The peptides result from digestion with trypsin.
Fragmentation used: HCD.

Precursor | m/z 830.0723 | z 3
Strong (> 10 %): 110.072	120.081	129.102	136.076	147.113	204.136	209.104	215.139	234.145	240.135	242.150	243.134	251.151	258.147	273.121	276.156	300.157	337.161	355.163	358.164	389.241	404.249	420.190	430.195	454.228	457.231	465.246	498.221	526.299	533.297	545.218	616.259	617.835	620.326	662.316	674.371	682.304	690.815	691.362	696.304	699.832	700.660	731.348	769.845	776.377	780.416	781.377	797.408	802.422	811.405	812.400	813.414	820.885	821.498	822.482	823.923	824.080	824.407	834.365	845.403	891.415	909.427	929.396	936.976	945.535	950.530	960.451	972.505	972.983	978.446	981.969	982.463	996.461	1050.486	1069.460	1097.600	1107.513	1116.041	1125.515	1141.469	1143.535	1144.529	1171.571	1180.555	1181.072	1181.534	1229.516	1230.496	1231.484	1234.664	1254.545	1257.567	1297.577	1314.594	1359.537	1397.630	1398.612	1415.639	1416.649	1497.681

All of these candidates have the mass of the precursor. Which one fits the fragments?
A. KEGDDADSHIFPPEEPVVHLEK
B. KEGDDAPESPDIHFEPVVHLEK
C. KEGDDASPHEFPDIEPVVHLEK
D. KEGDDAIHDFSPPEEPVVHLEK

B

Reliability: 99%
Assigned peaks: Imm-H at 110.072, Imm-F at 120.081, y_1-H2O at 129.102, y_1 at 147.113, b_2-H2O at 240.135, b_2 at 258.147, y_2 at 276.156, y_3 at 389.241, b_4 at 430.195, y_4 at 526.299, b_5 at 545.218, b_6 at 616.259, y_10++ at 617.835, y_11++ at 674.371, b_13++ at 696.304, b_14++ at 769.845, y_13++ at 780.416, y_7 at 821.498, y_14++ at 823.923, precursor-H2O+++ at 824.080, precursor-NH3+++ at 824.407, b_15++ at 834.365, b_9 at 929.396, y_16++ at 936.976, y_8 at 950.530, y_17++ at 972.505, b_18++ at 981.969, b_18++ isotope at 982.463, b_19++ at 1050.486, y_9 at 1097.600, y_20-NH3++ at 1107.513, y_20++ at 1116.041, b_11 at 1141.469, b_21++ at 1171.571, y_21++ at 1180.555, y_10 at 1234.664, b_12 at 1254.545